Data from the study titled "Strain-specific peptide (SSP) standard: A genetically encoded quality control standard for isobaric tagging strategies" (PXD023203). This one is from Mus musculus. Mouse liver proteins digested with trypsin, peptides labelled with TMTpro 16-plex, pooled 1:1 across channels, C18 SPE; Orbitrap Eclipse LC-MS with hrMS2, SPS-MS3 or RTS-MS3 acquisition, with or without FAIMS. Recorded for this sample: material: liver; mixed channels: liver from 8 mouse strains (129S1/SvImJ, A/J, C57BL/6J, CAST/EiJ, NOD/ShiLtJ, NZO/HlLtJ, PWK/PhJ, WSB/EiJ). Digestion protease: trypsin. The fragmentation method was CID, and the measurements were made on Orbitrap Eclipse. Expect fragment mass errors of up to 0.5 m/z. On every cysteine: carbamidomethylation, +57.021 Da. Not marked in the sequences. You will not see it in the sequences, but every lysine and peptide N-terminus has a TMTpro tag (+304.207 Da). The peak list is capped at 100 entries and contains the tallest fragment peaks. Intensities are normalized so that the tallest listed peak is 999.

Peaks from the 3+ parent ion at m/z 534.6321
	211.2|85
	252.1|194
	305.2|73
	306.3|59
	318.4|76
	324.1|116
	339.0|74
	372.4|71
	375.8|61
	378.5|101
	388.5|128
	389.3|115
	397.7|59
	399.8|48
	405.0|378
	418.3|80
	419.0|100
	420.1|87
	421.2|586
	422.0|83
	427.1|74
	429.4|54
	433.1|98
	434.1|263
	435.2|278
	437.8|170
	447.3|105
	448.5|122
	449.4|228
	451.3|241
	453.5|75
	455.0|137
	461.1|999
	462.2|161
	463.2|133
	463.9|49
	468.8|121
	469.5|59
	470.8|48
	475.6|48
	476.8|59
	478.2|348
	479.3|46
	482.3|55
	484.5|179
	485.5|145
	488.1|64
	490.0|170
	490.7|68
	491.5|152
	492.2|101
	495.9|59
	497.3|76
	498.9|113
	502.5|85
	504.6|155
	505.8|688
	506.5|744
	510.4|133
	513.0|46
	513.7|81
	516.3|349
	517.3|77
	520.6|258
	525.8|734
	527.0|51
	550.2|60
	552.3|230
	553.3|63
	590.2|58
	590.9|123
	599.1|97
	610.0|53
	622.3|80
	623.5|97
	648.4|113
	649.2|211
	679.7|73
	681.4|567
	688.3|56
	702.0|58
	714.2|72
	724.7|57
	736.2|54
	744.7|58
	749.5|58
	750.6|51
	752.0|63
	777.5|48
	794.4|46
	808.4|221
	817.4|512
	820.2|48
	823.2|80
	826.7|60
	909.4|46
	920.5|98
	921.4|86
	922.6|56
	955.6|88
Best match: AVFWIEFVMR
Confidence: strong, 90%
Not ruled out: none
Molecular formula: C72[13C]7H117N15[15N]2O16S; Calculated mass: 1600.8760 Da; Error: -1.0 ppm; Share of listed intensity explained: 24%; Neutral mass: 1600.874 Da; Stretches of unproven order: A1-F3, F7-R10
Fragment ions: [(552.3, "y4"), (681.4, "y5"), (794.4, "y6"), (397.7, "y6^2"), (490.7, "y7^2"), (622.3, "b3"), (808.4, "b4"), (461.1, "b5^2"), (525.8, "b6^2"), (447.3, "a2"), (405.0, "y3 or b4^2"), (553.3, "y4 13C")]